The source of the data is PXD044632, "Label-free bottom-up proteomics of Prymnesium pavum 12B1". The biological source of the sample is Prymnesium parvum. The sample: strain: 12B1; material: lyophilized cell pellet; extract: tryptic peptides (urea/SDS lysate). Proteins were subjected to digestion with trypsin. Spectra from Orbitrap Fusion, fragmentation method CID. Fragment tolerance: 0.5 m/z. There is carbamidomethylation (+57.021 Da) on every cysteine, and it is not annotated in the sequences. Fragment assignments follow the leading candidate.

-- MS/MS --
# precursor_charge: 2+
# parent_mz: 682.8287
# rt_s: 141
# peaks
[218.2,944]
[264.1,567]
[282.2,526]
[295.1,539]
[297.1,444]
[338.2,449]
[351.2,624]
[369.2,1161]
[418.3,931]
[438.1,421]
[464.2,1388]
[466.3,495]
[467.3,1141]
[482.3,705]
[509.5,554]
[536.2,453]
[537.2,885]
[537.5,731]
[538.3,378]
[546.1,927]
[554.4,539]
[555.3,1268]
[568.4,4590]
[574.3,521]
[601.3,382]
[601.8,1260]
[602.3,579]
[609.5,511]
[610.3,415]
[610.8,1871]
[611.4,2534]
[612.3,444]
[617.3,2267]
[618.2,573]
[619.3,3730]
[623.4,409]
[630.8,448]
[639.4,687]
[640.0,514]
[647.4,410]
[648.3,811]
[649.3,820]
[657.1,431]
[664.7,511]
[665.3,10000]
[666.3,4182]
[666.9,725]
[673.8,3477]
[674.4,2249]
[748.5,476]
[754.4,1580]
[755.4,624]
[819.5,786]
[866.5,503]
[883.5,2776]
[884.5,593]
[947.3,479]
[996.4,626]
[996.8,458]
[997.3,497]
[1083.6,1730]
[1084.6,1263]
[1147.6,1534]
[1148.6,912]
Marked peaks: 673.8 (precursor-H2O²⁺), 883.5 (y8), 611.4 (b6), 617.3 (y6), 610.8 (y11²⁺), 1083.6 (y10), 754.4 (y7), 1147.6 (b11), 464.2 (b5-H2O), 1084.6 (y10 isotope), 369.2 (b4), 218.2 (y2), 418.3 (y4), 1148.6 (b11 isotope), 819.5 (b8), 482.3 (b5), 639.4 (y12²⁺), 755.4 (y7 isotope), 351.2 (b4-H2O), 884.5 (y8 isotope), 618.2 (y6 isotope), 264.1 (b3-H2O), 282.2 (b3), 866.5 (y8-NH3), 748.5 (b7), 612.3 (b6 isotope)
Top candidate: SGHSIEHAQAEAK, very high, 99%
Modifications: none; Error: -3.8 ppm; Intensity explained: 41%; From protein: Mitochondrial cytochrome c oxidase subunit VIa (AB1Y20_015281, A0AB34JWB2); Protein's organism: Prymnesium parvum